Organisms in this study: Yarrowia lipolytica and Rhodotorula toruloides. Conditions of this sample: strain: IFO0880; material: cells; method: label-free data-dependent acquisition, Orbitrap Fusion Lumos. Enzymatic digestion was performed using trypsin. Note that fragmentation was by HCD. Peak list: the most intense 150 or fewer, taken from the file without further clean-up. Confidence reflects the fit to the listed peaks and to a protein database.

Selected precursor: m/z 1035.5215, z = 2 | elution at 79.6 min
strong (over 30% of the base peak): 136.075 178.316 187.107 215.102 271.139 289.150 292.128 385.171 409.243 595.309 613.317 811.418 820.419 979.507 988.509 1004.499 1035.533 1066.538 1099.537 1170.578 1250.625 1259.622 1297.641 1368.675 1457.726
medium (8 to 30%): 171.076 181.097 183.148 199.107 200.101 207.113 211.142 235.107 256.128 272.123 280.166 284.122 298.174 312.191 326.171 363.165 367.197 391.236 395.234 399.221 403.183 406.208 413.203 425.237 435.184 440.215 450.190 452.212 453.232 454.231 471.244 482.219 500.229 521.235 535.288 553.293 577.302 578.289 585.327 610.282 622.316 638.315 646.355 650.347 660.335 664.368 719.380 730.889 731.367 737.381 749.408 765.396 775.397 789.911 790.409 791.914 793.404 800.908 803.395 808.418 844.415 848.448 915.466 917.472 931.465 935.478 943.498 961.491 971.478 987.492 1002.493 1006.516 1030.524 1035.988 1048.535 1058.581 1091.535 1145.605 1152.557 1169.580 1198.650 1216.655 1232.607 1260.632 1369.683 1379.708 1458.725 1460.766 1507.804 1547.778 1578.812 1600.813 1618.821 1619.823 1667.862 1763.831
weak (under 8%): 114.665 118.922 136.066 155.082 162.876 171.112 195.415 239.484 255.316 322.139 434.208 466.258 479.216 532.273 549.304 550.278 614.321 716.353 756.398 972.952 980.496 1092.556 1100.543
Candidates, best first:
  DVSTPLPTPASPSPLSAYQAA, probability 99%
Modified residues: none
Formula: C92H144N22O32
Calculated mass: 2069.0317 Da
Mass error: -1.6 ppm
Intensity explained: 58%
Cleavages seen: 12 of 20
Termini: one end was not made by the enzyme
Matched peaks: 1259.622 y13, 385.171 b4-H2O, 292.128 YQ internal, 1457.726 y15, 613.317 b6, 136.075 immonium Y, 215.102 b2, 271.139 y3-H2O, 811.418 b8, 1004.499 y10, 409.243 TPLP internal, 187.107 a2, 595.309 b6-H2O, 1066.538 b11, 820.419 y8, 1250.625 b13, 289.150 y3, 979.507 b10, 660.335 PLSAYQ internal, 211.142 PL internal, 1618.821 b17, 452.212 y4, 1667.862 y17, 793.404 b8-H2O, 1091.535 y11, 363.165 AYQ internal, 1048.535 b11-H2O, 1458.725 y15 13C, 1260.632 y13 13C, 183.148 PL-CO internal, 284.122 b3-H2O, 403.183 b4, 181.097 TP-H2O internal, 367.197 PTPA internal, 1460.766 b15, 199.107 TP internal, 272.123 y3-NH3, 298.174 SPL internal, 454.231 PTPAS internal, 1232.607 b13-H2O, 500.229 b5, 280.166 SPL-H2O internal, 961.491 b10-H2O, 435.184 y4-NH3, 553.293 PSPLSA internal, 399.221 STPL internal, 440.215 PASPS internal, 200.101 QA internal, 1547.778 b16, 610.282 y6, 1600.813 b17-H2O, 312.191 TPL internal, 803.395 y8-NH3, 1619.823 b17 13C, 235.107 AY internal, 207.113 AY-CO internal, 482.219 b5-H2O, 256.128 PAS internal, 585.327 a6, 532.273 PLSAY internal, 614.321 b6 13C, 322.139 SAY internal, 171.112 TP-CO internal